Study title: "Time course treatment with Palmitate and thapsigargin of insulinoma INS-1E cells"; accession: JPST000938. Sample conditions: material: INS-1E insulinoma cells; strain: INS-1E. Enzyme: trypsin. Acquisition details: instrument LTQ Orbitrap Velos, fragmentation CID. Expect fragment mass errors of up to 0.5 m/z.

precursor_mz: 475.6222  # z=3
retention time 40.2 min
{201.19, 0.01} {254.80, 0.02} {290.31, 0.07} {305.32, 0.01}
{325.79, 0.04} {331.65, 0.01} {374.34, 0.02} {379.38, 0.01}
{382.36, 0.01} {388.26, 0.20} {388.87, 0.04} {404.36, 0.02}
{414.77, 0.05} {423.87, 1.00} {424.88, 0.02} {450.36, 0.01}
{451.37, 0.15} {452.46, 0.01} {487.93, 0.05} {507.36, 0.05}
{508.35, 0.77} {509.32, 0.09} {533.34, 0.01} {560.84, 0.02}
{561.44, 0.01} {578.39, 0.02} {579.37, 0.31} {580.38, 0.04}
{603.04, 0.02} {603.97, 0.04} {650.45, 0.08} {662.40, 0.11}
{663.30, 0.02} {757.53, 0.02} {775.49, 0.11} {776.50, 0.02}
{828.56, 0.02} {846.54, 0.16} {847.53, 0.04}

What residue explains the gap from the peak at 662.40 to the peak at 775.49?
Spacing 113.09 -> leucine or isoleucine (L/I), residue mass 113.08.

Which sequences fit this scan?
(itraq8)-VEEIAAGK(itraq8) 99%

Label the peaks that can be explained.
mz,ion
451.37,y1
508.35,y2
579.37,y3
290.31,y3++
650.45,y4
325.79,y4++
404.36,b1
662.40,b3
775.49,b4
388.26,b4++
846.54,b5
423.87,b5++
487.93,b7++
414.77,b5-H2O++
452.46,y1 isotope
509.32,y2 isotope
580.38,y3 isotope
663.30,b3 isotope
776.50,b4 isotope
847.53,b5 isotope

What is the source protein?
Large ribosomal subunit protein eL20 (Rpl18a, P62718, Rattus norvegicus), residues 129 to 136 (shared; other genes: 1).

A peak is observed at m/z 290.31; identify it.
The identity of the m/z 290.31 peak is y3++: the last 3 residues (AGK), charge 2+.

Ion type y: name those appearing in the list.
y1, y2, y3 and y4.